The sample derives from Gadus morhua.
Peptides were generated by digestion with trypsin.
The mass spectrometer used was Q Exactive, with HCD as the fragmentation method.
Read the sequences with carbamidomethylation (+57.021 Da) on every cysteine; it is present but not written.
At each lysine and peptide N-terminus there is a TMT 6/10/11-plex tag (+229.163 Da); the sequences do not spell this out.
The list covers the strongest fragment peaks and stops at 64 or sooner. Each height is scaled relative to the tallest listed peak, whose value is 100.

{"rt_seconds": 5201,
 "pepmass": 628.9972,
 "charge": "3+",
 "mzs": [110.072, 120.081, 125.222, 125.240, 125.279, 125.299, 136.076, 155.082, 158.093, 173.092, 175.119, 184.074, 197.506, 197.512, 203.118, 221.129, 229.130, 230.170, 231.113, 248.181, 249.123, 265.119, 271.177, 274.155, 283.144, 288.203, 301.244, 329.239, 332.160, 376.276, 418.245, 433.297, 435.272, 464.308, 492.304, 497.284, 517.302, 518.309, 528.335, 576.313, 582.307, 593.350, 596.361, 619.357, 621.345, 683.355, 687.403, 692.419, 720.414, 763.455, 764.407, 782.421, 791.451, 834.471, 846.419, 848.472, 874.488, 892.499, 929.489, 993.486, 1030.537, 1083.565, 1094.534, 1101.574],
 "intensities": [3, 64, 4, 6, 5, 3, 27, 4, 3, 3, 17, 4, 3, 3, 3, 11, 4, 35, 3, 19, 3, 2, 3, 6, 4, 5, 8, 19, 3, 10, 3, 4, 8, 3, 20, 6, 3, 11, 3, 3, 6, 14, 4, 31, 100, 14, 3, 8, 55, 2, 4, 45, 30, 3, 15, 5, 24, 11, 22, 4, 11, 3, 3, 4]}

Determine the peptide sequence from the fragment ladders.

Precursor m/z 628.9972 at 3+ works out to 1883.970 Da neutral mass.

y ladder as read from the C-terminus, with water plus a proton (19.018) as the base:
y1 175.119: +156.101 = R
y2 288.203: +113.084 = L/I
y3 435.272: +147.069 = F
y4 582.307: +147.035 = M(+15.99)
y5 683.355: +101.048 = T
y6 846.419: +163.064 = Y
y7 993.486: +147.067 = F
y8 1094.534: +101.048 = T
The gap from the last y ion to the whole peptide (MH+) is 790.44, which corresponds to residues not identified by this step

Here is the b series, read from the N-terminus and starting from a proton (1.007):
b1 329.239: +328.232 = V with the terminal +229.16
b2 492.304: +163.065 = Y
b3 621.345: +129.041 = E
b4 720.414: +99.069 = V
b5 791.451: +71.037 = A
b6 892.499: +101.048 = T

The peptide that matches is VYEVATFYTM[+15.9949]FLR, with a calculated mass of 1883.969 Da. Note that the steps do not separate L from I.

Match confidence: confident, 99%
Matched peaks: {"y1": 175.12, "y2": 288.20, "y3": 435.27, "y4": 582.31, "y5": 683.36, "y6": 846.42, "y7": 993.49, "y8": 1094.53, "b1": 329.24, "b2": 492.30, "b3": 621.35, "b4": 720.41, "b5": 791.45, "b6": 892.50, "y1-NH3": 158.09, "y2-NH3": 271.18, "y3-NH3": 418.25, "y4-CH4SO": 518.31, "y4-NH3++": 283.14, "y5-CH4SO": 619.36, "y6-CH4SO": 782.42, "y7-CH4SO": 929.49, "y8-CH4SO": 1030.54, "y9-CH4SO": 1101.57, "b6-H2O": 874.49, "a1": 301.24, "a2": 464.31, "a3": 593.35, "a4": 692.42, "a5": 763.46, "internal AT-H2O": 155.08, "internal AT": 173.09, "internal TF-CO": 221.13, "internal TF-H2O": 231.11, "internal TF": 249.12, "internal YT": 265.12, "imm(F)": 120.08, "imm(Y)": 136.08, "whole tag": 230.17}